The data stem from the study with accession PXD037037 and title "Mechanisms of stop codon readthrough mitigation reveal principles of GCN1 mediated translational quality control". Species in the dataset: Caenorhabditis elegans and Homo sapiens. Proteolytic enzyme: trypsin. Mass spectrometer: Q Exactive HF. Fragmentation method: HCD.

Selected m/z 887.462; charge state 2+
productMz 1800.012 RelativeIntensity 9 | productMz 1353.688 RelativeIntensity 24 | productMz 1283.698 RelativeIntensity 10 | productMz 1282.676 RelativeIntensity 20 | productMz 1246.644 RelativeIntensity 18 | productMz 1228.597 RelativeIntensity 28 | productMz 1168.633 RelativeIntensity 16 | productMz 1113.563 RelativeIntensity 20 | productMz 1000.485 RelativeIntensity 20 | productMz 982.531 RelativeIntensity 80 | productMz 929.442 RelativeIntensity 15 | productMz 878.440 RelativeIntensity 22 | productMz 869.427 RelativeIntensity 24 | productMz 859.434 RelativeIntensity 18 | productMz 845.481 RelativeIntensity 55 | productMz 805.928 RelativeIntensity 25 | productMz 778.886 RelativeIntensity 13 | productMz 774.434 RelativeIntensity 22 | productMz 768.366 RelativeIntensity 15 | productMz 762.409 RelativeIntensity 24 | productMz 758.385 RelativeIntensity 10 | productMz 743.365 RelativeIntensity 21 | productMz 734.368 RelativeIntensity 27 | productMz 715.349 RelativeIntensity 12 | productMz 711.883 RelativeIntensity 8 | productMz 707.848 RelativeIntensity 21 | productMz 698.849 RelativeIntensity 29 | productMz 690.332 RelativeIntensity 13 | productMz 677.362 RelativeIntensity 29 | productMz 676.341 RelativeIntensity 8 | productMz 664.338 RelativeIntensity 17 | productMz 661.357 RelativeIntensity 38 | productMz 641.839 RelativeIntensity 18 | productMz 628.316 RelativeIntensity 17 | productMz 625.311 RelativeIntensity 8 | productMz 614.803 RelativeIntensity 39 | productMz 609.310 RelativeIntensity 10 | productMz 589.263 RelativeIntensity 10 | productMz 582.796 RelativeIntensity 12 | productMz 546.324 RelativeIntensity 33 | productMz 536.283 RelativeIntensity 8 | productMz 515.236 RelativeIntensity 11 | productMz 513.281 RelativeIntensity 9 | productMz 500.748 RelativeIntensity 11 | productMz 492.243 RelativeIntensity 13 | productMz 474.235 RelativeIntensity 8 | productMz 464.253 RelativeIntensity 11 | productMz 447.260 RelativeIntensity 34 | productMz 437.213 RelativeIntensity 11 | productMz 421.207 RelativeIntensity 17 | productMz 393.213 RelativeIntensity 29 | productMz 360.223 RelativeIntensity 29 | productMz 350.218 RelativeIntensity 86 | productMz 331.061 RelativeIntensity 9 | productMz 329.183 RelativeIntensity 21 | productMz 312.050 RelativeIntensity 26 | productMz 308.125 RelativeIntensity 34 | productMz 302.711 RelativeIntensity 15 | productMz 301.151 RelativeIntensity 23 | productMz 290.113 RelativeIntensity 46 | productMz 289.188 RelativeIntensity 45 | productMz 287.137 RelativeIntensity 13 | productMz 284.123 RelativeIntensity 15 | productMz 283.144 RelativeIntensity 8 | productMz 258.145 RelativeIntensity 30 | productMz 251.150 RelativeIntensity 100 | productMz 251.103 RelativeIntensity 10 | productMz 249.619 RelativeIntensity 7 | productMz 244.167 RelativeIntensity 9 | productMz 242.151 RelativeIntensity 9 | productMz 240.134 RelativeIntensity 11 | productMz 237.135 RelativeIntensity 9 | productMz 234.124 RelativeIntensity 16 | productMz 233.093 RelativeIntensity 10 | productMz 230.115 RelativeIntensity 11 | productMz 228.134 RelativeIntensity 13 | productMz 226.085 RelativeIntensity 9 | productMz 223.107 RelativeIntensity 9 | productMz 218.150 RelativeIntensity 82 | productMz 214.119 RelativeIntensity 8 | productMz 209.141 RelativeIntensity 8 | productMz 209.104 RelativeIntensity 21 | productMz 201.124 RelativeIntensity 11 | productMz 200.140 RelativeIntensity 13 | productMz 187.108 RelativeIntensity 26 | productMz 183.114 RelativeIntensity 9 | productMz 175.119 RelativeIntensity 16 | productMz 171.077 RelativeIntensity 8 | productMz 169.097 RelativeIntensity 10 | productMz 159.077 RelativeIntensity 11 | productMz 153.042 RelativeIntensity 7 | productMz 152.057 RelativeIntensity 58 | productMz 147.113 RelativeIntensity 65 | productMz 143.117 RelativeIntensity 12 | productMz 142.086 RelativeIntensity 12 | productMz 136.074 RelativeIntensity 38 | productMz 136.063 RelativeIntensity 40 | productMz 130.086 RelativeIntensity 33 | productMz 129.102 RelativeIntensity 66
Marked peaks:
147.113  y1
218.150  y2
289.188  y3
360.223  y4
447.260  y5
546.324  y6
661.357  y7
774.434  y8
845.481  y9
982.531  y10
1168.633  y11
1282.676  y12
641.839  y12^2
677.362  y13^2
762.409  y15^2
805.928  y16^2
251.103  b2
308.125  b3
421.207  b4
492.243  b5
929.442  b8
1000.485  b9
500.748  b9^2
1113.563  b10
1228.597  b11
614.803  b11^2
664.338  b12^2
707.848  b13^2
743.365  b14^2
778.886  b15^2
129.102  y1-H2O
130.086  y1-NH3
200.140  y2-H2O
201.124  y2-NH3
233.093  b2-H2O
290.113  b3-H2O
474.235  b5-H2O
589.263  b6-NH3
698.849  b13-H2O^2
734.368  b14-H2O^2
223.107  a2
393.213  a4
464.253  a5
878.440  precursor-H2O^2
159.077  SA internal
169.097  VS-H2O internal
187.108  VS internal
209.104  HA internal
214.119  AAA internal
230.115  SAA internal
240.134  SGL-H2O internal
242.151  GLA internal
258.145  SGL internal
301.151  NK(cm) internal
329.183  SGLA internal
437.213  HAID internal
136.074  immonium Y
Call: YSGLANK(cm)HAIDVSAAAK [medium, 75%]